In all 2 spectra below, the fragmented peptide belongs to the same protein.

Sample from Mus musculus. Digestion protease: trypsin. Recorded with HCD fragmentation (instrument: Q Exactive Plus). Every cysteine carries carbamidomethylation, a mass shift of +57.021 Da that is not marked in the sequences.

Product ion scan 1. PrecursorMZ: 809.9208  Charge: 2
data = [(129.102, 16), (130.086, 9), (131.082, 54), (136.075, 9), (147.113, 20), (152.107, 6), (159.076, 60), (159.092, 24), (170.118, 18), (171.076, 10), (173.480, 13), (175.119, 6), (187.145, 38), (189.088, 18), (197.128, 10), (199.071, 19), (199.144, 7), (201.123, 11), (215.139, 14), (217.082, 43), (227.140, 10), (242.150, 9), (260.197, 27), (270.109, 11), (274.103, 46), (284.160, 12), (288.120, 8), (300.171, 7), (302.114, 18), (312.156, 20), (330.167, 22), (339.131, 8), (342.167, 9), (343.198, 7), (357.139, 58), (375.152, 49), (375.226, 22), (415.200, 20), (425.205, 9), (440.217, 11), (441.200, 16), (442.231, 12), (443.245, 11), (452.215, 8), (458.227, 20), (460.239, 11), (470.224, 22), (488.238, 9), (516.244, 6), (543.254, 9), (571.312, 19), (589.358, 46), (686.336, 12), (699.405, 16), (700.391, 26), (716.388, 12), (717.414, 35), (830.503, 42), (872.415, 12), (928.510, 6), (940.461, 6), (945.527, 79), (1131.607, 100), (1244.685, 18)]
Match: SADTLWDIQK[+86.0368]DLK
Estimated confidence: probable, 90%
What each peak is: 129.102 (y1-H2O), 130.086 (y1-NH3), 131.082 (a2), 147.113 (y1), 159.076 (b2), 159.092 (immonium W), 187.145 (int. TL-CO), 189.088 (int. DT-CO), 197.128 (int. TL-H2O), 199.071 (int. DT-H2O), 215.139 (int. TL), 217.082 (int. DT), 242.150 (int. IQ), 260.197 (y2), 270.109 (int. ADT-H2O), 274.103 (b3), 288.120 (int. ADT), 300.171 (int. LW), 302.114 (int. WD), 330.167 (int. K[+86.0368]D), 343.198 (int. QK[+86.0368]), 357.139 (b4-H2O), 375.152 (b4), 375.226 (y3), 415.200 (int. LWD), 458.227 (int. QK[+86.0368]D), 460.239 (a5), 470.224 (b5-H2O), 488.238 (b5), 516.244 (int. DTLW), 543.254 (int. WDIQ), 571.312 (int. DIQK[+86.0368]), 589.358 (y4), 699.405 (y5-H2O), 700.391 (y5-NH3), 717.414 (y5), 830.503 (y6), 928.510 (y7-NH3), 945.527 (y7), 1131.607 (y8), 1244.685 (y9)

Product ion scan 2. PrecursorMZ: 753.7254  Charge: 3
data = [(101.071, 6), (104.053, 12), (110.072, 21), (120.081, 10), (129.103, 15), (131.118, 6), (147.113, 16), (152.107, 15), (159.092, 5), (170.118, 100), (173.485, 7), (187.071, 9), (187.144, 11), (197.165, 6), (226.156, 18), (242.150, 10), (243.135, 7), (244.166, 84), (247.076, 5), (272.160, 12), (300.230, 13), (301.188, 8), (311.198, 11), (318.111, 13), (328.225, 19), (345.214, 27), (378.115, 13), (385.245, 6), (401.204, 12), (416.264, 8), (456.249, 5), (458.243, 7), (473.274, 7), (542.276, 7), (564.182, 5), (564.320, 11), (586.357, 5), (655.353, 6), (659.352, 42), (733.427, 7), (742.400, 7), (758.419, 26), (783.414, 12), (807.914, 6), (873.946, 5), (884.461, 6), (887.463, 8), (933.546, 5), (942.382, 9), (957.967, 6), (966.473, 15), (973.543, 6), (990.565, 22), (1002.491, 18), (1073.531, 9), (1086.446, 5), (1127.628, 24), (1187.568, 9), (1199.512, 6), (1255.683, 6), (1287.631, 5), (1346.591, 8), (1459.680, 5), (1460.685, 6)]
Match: LK[+86.0368]GEMMDLQHGSLFLQTPK
Estimated confidence: probable, 90%
What each peak is: 101.071 (immonium Q), 104.053 (immonium M), 110.072 (immonium H), 120.081 (immonium F), 129.103 (y1-H2O), 147.113 (y1), 187.071 (int. GE), 226.156 (y2-H2O), 242.150 (int. LQ), 244.166 (y2), 247.076 (int. MD), 272.160 (int. K[+86.0368]G), 300.230 (a2), 311.198 (b2-NH3), 318.111 (int. GEM), 328.225 (b2), 345.214 (y3), 378.115 (int. MMD), 385.245 (b3), 401.204 (int. K[+86.0368]GE), 456.249 (y4-NH3), 473.274 (y4), 564.320 (y10²⁺), 586.357 (y5), 733.427 (y6), 742.400 (y13²⁺), 807.914 (y14²⁺), 933.546 (y8), 966.473 (y17²⁺), 973.543 (y9-NH3), 990.565 (y9), 1073.531 (y18²⁺), 1127.628 (y10), 1255.683 (y11)

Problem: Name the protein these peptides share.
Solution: L-lactate dehydrogenase B chain (Ldhb, P16125).

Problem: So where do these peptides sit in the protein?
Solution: LKGEMMDLQHGSLFLQTPK (59-77), SADTLWDIQKDLK (320-332).

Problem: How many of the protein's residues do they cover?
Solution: Of 334 residues, they cover 32 (10%).